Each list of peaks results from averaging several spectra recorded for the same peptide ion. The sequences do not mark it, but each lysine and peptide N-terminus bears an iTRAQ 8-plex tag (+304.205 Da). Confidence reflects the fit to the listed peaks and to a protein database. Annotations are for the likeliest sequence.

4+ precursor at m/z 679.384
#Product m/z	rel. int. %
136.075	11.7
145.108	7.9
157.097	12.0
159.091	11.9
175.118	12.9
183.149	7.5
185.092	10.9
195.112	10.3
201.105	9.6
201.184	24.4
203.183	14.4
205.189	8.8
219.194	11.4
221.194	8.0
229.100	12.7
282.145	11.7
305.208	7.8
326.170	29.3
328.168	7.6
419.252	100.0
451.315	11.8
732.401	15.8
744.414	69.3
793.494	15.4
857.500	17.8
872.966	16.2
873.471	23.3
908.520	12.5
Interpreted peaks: 157.097 (int(PS-CO)); 159.091 (imm. W); 175.118 (y1); 185.092 (int(PS)); 195.112 (int(PP)); 201.105 (int(PM-CO)); 229.100 (int(PM)); 282.145 (int(PPS)); 305.208 (intact tag); 326.170 (int(PLD)); 328.168 (int(PMV)); 419.252 (b1); 732.401 (y9^2); 744.414 (b4); 793.494 (y3); 857.500 (b5); 872.966 (y12^2); 873.471 (y12^2 isotope); 908.520 (y4)
Call: NPLDLLPPSPMVLDDWKR (probable)
Molecular formula: C110[13C]14H200N30[15N]2O33S
Monoisotopic mass: 2713.5087 Da
Cleavages seen: 8 of 17
Order not shown by the fragments: P2-D4, P7-S9, P10-D14, W16-K17

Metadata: The sample was sourced from Arabidopsis thaliana. Fragmented by HCD.